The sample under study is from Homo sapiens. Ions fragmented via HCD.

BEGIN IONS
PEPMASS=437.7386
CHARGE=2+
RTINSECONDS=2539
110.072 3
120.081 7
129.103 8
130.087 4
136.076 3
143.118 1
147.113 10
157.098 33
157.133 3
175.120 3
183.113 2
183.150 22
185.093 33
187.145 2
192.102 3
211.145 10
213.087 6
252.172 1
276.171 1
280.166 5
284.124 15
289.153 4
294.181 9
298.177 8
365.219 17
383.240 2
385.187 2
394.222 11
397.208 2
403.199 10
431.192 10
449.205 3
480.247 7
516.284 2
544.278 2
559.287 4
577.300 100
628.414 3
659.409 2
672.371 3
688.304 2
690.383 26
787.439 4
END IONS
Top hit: SPLPDAFK
Estimated confidence: 99%
Close rivals: -
PTMs: none
Precursor mass error: +3.5 ppm
Backbone bonds with an ion: 7 of 7
Species: Homo sapiens
Precursor neutral mass: 873.463 Da
Stretches of unproven order: none
Peak labels: 120.081 immonium F; 129.103 y1-18; 130.087 y1-17; 147.113 y1; 157.098 a2; 183.150 internal PL-28; 185.093 b2; 211.145 internal PL; 213.087 internal PD; 276.171 y2-18; 280.166 b3-18; 284.124 internal PDA; 289.153 y5^2+; 294.181 y2; 298.177 b3; 365.219 y3; 394.222 y7^2+; 397.208 internal LPDA; 431.192 internal PDAF; 480.247 y4; 559.287 y5-18; 577.300 y5; 672.371 y6-18; 690.383 y6; 787.439 y7